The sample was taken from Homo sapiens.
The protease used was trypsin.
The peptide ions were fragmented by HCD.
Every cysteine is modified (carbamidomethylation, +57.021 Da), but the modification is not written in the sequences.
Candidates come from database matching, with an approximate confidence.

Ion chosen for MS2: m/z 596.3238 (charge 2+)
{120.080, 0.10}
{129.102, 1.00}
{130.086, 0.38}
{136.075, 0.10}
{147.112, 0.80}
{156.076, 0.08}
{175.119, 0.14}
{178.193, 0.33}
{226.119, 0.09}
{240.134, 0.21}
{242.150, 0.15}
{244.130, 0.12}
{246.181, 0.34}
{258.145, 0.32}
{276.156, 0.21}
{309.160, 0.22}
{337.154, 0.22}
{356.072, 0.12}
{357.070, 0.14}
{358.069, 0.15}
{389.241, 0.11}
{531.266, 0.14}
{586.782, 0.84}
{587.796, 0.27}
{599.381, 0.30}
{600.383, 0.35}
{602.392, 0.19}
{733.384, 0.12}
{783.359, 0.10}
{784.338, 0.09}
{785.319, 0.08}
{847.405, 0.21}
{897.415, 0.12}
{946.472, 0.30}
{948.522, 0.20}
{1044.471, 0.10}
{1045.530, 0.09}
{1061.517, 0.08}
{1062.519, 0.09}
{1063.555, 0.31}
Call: KDSCVGSLVVK
Probability correct: 99%
Molecular formula: C50H90N14O17S
Monoisotopic mass: 1190.6329 Da
Precursor error: +0.1 ppm
Share of listed intensity explained: 49%
Bond coverage: 6 of 10
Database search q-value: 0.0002
From protein: Complement C3 (C3, P01024)
Organism: Homo sapiens
Measured neutral mass: 1190.633 Da
Stretches of unproven order: S3-V5, G6-L8
Assigned peaks:
{120.080, 0.10} unknown
{129.102, 1.00} y_1-H2O
{130.086, 0.38} y_1-NH3
{136.075, 0.10} unknown
{147.112, 0.80} y_1
{156.076, 0.08} unknown
{175.119, 0.14} unknown
{178.193, 0.33} unknown
{226.119, 0.09} b_2-H2O
{240.134, 0.21} internal GSL-H2O
{242.150, 0.15} unknown
{244.130, 0.12} b_2
{246.181, 0.34} y_2
{258.145, 0.32} internal GSL
{276.156, 0.21} unknown
{309.160, 0.22} unknown
{337.154, 0.22} unknown
{356.072, 0.12} unknown
{357.070, 0.14} unknown
{358.069, 0.15} unknown
{389.241, 0.11} unknown
{531.266, 0.14} unknown
{586.782, 0.84} unknown
{587.796, 0.27} unknown
{599.381, 0.30} unknown
{600.383, 0.35} unknown
{602.392, 0.19} y_6
{733.384, 0.12} unknown
{783.359, 0.10} unknown
{784.338, 0.09} unknown
{785.319, 0.08} unknown
{847.405, 0.21} b_8
{897.415, 0.12} unknown
{946.472, 0.30} b_9
{948.522, 0.20} y_9
{1044.471, 0.10} unknown
{1045.530, 0.09} b_10
{1061.517, 0.08} unknown
{1062.519, 0.09} unknown
{1063.555, 0.31} y_10